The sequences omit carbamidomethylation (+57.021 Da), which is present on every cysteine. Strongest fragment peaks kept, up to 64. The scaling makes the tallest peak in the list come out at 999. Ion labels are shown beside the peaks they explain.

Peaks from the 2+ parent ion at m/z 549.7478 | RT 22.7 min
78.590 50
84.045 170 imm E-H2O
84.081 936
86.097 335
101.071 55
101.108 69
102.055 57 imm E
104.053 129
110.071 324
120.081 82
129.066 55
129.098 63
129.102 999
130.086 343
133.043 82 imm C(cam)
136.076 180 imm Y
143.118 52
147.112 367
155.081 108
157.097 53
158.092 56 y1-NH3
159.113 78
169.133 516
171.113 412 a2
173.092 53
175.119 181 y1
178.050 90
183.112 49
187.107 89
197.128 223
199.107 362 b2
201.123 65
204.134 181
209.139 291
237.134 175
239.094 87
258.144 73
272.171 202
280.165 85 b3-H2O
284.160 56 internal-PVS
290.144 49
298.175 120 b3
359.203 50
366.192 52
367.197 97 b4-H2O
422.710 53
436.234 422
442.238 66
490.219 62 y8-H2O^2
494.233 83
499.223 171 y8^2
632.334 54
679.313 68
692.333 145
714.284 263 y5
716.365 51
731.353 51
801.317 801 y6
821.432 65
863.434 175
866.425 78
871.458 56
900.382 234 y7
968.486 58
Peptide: TPVSYSCER (confident)
Bond coverage: 5 of 8; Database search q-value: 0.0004; Measured neutral mass: 1097.481 Da; Residues whose order the peaks leave open: Y5-E8

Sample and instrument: Sample from Sparus aurata. The sample: material: liver; trial: net handling; time: 45 days. The protease used was trypsin. MS used: Q Exactive.